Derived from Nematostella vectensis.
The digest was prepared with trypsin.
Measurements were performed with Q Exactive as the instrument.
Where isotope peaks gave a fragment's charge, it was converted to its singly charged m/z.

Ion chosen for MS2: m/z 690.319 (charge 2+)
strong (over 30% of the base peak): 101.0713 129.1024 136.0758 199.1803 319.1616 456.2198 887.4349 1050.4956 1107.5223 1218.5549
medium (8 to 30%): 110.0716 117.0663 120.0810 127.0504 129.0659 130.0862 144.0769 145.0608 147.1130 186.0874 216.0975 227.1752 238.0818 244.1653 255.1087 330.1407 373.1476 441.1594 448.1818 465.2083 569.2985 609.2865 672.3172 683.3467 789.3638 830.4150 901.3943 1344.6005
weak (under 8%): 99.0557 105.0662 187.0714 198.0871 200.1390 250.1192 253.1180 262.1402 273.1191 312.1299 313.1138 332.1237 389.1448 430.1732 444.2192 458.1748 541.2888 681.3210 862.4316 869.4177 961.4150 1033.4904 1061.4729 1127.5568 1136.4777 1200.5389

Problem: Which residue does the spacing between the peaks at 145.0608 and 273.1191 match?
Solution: The peaks are 128.0583 apart, matching glutamine (Q) with residue mass 128.0586.

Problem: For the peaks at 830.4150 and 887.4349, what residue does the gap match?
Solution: A gap of 57.0199 fits glycine (G), residue mass 57.0215.

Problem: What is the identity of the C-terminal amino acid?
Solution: The residue is lysine (K).

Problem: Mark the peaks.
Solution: 101.0713 = Imm-Q; 110.0716 = Imm-H; 117.0663 = a2+; 120.0810 = Imm-F; 127.0504 = b2-H2O+; 129.1024 = y1-H2O+; 130.0862 = y1-NH3+; 136.0758 = Imm-Y; 145.0608 = b2+; 147.1130 = y1+; 186.0874 = int QG; 198.0871 = int SQ-H2O; 216.0975 = int SQ; 255.1087 = b3-H2O+; 262.1402 = y2+; 273.1191 = b3+; 312.1299 = b4-H2O+; 313.1138 = b4-NH3+; 319.1616 = y3+; 330.1407 = b4+; 444.2192 = y8++; 456.2198 = y4+; 569.2985 = y5+; 609.2865 = y11-H2O++; 681.3210 = prec-H2O++; 683.3467 = y6+; 830.4150 = y7+; 869.4177 = y8-H2O+; 887.4349 = y8+; 1033.4904 = a10+; 1050.4956 = y9+; 1061.4729 = b10+; 1107.5223 = y10+; 1218.5549 = y11-NH3+

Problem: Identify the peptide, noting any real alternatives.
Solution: GSQGYGFNLHGDK - secure

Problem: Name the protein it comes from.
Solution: PDZ domain-containing protein (NEMVEDRAFT_v1g29735, A7S1S4), residues 4 to 16.

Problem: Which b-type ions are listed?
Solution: b2, b3, b4 and b10.

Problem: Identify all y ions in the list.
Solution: y1, y2, y3, y4, y5, y6, y7, y8, y9 and y10.

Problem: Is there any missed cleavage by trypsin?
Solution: Zero missed sites.